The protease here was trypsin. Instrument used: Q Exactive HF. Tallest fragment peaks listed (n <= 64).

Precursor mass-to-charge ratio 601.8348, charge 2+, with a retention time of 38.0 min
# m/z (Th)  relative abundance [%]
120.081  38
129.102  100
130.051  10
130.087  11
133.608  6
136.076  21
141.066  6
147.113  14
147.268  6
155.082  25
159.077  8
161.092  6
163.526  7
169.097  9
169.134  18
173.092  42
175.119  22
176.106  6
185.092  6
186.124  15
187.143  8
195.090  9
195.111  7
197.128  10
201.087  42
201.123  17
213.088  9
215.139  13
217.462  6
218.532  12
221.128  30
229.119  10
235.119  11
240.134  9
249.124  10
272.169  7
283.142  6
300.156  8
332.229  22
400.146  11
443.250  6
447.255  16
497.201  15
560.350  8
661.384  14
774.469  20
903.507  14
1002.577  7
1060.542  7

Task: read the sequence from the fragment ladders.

The neutral mass calculated from the precursor m/z 601.8348 and charge 2+ is 1201.655 Da.

Here is the y series, read from the C-terminus and starting from water plus a proton (19.018):
y1 147.113: +128.095 = K
y3 332.229: +185.116 = a gap that may be G + K (this step gives no order)
y4 447.255: +115.026 = D
y5 560.350: +113.095 = L/I
y6 661.384: +101.034 = T
y7 774.469: +113.085 = L/I
y8 903.507: +129.038 = E
y9 1002.577: +99.070 = V
MH+ - last y ion: 200.09 = a gap that may be A + E (this step gives no order)

From a start of one proton (1.007), the b ions read from the N-terminal end:
b2 201.087: +200.080 = a gap that may be A + E, or C + P (this step gives no order)
b3 300.156: +99.069 = V

So far the sequence reads <200.080>VELTLD<185.116>K, with masses in place of the unread parts. I and L are not distinguished.

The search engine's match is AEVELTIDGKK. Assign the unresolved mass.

200.080 Da is AE, whose residues add up to 200.080.
185.116 Da is GK, whose residues add up to 185.116.
Calculated mass 1201.655 Da; observed 1201.655 Da.

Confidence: 0.99
Fragment ions: 147.113 = y1 | 332.229 = y3 | 447.255 = y4 | 560.350 = y5 | 661.384 = y6 | 774.469 = y7 | 903.507 = y8 | 1002.577 = y9 | 201.087 = b2 | 300.156 = b3 | 129.102 = y1-H2O | 130.087 = y1-NH3 | 443.250 = y8-H2O 2+ | 173.092 = a2